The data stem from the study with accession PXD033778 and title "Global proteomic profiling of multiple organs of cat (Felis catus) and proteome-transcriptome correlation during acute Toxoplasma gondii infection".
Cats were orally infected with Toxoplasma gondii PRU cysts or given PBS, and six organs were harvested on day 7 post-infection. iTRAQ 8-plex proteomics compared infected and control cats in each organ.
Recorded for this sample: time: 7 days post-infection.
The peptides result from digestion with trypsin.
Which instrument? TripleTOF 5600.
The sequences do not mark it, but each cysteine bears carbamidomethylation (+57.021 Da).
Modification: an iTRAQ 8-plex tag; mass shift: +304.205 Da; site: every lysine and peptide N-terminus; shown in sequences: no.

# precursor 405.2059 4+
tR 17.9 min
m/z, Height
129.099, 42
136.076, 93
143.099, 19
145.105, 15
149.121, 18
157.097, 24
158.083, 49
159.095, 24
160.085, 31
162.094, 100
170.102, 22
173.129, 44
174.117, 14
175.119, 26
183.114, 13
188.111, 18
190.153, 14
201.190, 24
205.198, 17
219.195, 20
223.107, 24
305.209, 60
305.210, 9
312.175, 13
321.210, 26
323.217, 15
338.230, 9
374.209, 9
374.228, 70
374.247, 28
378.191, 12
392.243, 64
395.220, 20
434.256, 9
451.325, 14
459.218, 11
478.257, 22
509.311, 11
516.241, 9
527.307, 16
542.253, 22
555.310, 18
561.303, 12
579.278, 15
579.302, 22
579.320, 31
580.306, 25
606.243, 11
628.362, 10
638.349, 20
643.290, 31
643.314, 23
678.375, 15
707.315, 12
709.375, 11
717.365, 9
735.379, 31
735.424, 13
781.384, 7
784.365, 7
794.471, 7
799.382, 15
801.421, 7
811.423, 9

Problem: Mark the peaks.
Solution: 136.076 (imm. Y), 175.119 (y1), 305.210 (cleaved tag), 312.175 (y2), 392.243 (b1), 459.218 (y3), 527.307 (a2), 542.253 (y4-64), 555.310 (b2), 606.243 (y4), 628.362 (a3), 638.349 (b3-18), 799.382 (y7-64)

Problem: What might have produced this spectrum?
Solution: SYTVGVTM(ox)M(ox)HR [99%]

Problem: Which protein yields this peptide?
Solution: Serpin H1 (SERPINH1, A0ABI7YBK5), residues 287 to 297.

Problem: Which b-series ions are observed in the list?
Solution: b1 and b2.

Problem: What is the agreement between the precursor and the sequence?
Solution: Expected m/z 405.2062; deviation -0.8 ppm.